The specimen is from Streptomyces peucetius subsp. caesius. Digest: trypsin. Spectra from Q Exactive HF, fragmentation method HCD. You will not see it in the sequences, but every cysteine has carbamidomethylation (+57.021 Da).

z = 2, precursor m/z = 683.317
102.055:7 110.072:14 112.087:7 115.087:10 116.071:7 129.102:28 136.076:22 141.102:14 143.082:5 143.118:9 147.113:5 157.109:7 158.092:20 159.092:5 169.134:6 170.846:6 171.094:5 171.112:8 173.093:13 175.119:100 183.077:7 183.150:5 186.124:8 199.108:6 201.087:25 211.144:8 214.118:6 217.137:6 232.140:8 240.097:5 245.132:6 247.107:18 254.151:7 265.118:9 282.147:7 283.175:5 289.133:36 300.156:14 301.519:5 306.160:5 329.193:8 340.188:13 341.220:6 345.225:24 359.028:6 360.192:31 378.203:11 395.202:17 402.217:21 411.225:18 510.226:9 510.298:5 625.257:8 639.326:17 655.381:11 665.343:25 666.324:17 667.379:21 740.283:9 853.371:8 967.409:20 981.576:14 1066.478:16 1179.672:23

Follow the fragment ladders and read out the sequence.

The uncharged mass of the precursor at m/z 683.317 (2+) is 1364.619 Da.

y ladder from the C-terminus, baseline water + proton = 19.018:
y1 175.119: +156.101 = R
y2 232.140: +57.021 = G
y3 395.202: +163.062 = Y
y4 510.226: +115.024 = D
y5 625.257: +115.031 = D
y6 740.283: +115.026 = D
y7 853.371: +113.088 = L/I
y8 967.409: +114.038 = N
y9 1066.478: +99.069 = V
From the last y ion to the whole peptide (MH+): 299.15 = a gap, perhaps L/I + W

b-ion series, N-terminus onward, starting at 1.007 (a proton):
b2 201.087: +200.080 = a gap, perhaps A + E
b3 300.156: +99.069 = V

Partial sequence: <gap 200.080>VVNLDDDYGR. Leu and Ile weigh the same, so both are written L.

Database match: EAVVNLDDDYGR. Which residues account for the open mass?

- EA: calculated 200.080, observed 200.080
Its calculated mass is 1364.621 Da, and the precursor gives 1364.619.

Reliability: 99%
Annotated peaks: y1 (175.119), y2 (232.140), y3 (395.202), y4 (510.226), y5 (625.257), y6 (740.283), y7 (853.371), y8 (967.409), y9 (1066.478), b2 (201.087), b3 (300.156), y1-H2O (157.109), y1-NH3 (158.092), b2-H2O (183.077), b3-H2O (282.147), a1 (102.055), a2 (173.093), Imm-R-NH3 (112.087), Imm-Y (136.076)